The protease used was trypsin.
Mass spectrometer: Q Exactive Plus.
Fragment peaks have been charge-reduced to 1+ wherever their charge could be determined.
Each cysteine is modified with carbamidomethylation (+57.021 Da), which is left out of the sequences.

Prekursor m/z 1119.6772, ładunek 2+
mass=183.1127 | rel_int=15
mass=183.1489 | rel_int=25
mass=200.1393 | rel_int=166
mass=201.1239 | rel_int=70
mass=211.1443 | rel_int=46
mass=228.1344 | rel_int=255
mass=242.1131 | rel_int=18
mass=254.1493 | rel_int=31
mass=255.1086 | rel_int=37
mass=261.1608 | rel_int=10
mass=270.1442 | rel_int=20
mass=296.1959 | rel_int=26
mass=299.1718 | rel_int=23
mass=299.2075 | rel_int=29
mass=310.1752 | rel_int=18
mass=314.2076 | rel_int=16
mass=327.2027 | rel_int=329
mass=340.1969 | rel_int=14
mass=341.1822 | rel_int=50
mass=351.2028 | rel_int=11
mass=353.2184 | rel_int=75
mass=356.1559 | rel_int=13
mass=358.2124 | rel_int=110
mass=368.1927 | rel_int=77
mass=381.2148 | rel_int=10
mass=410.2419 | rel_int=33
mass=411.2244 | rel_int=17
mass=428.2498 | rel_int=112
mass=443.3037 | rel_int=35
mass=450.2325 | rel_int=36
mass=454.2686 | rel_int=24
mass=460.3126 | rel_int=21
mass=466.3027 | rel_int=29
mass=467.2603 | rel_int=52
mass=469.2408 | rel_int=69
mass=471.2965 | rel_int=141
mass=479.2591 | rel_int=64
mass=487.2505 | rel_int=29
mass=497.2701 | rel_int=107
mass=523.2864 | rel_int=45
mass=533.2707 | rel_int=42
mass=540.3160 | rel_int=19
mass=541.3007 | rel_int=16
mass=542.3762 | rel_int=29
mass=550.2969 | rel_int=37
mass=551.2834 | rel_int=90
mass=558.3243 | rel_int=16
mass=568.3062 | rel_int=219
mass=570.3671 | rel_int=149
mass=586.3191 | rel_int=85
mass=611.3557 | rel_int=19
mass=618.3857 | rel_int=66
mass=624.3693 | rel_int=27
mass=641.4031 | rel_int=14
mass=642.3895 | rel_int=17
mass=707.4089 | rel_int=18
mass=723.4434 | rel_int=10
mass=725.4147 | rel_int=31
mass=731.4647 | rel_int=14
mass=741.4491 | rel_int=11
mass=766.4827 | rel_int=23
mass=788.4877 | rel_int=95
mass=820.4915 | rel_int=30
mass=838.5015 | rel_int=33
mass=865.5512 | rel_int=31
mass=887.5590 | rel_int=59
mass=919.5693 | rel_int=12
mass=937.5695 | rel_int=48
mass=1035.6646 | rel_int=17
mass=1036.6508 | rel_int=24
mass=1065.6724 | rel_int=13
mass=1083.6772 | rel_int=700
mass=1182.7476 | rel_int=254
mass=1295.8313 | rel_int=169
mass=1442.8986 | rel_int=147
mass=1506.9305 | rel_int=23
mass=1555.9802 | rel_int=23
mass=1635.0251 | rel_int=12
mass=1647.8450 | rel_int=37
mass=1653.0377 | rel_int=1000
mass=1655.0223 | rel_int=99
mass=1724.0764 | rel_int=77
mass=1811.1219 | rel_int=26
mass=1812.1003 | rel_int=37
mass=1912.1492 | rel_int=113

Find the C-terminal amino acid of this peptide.
K, that is, lysine.

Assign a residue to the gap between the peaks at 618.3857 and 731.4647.
The residue matching the gap of 113.0790 is leucine or isoleucine (L/I), residue mass 113.0841.

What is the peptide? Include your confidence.
NLVTSAPLFIVPVVGISATLVK, probability 0.99

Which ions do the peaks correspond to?
| m/z | ion |
|---|---|
| 460.3126 | y4 |
| 618.3857 | y6 |
| 731.4647 | y7 |
| 788.4877 | y8 |
| 887.5590 | y9 |
| 1083.6772 | y11 |
| 1182.7476 | y12 |
| 1295.8313 | y13 |
| 1442.8986 | y14 |
| 1555.9802 | y15 |
| 1653.0377 | y16 |
| 1724.0764 | y17 |
| 1912.1492 | y19 |
| 228.1344 | b2 |
| 327.2027 | b3 |
| 428.2498 | b4 |
| 586.3191 | b6 |
| 1065.6724 | y11-H2O |
| 1635.0251 | y16-H2O |
| 310.1752 | b3-NH3 |
| 410.2419 | b4-H2O |
| 411.2244 | b4-NH3 |
| 497.2701 | b5-H2O |
| 568.3062 | b6-H2O |
| 200.1393 | a2 |
| 299.2075 | a3 |
| 558.3243 | a6 |
| 183.1127 | internal-VT-H2O |
| 183.1489 | internal-PL-CO |
| 201.1239 | internal-VT |
| 211.1443 | internal-PL |
| 261.1608 | internal-LF |
| 296.1959 | internal-VPV |
| 314.2076 | internal-LVT |
| 353.2184 | internal-PVVG |
| 358.2124 | internal-PLF |
| 466.3027 | internal-PVVGI |
| 471.2965 | internal-PLFI |
| 570.3671 | internal-PLFIV |

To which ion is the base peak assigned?
mz=1653.0377; ion=y16; description=the last 16 residues (PLFIVPVVGISATLVK), charge 1+

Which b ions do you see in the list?
b2, b3, b4 and b6.

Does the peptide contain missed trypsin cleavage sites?
No missed sites.